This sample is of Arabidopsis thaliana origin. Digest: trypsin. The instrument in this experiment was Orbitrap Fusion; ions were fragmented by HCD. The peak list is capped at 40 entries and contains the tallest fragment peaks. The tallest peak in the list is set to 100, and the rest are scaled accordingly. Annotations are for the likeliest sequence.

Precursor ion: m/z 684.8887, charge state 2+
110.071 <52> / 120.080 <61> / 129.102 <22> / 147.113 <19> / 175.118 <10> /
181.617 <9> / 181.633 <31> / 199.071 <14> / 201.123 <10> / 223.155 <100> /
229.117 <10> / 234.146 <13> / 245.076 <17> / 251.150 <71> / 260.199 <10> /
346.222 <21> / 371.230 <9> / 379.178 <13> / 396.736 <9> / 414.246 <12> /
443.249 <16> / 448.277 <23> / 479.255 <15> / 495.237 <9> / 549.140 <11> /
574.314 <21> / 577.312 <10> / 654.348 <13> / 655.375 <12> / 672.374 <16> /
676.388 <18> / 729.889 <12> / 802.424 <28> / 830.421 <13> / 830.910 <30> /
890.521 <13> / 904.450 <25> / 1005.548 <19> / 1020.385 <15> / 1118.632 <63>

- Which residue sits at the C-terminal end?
  Lysine, symbol K.

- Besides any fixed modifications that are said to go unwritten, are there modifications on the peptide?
  No, there is none to report.

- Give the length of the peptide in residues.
  Its length is 12 residues.

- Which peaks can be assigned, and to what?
  147.113 [y1 +K], 234.146 [y2 +S], 448.277 [y4 +TL], 676.388 [y6 +VE], 890.521 [y8 +TI], 1005.548 [y9 +D], 1118.632 [y10 +L], 251.150 [b2 +HI], 396.736 [b7^2], 129.102 [y1-18], 346.222 [b3-18], 223.155 [a2], 201.123 [int. LS], 229.117 [int. LD], 443.249 [int. ILDT], 110.071 [immonium H]

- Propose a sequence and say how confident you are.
  HILDTIVETLSK
Conf.: firm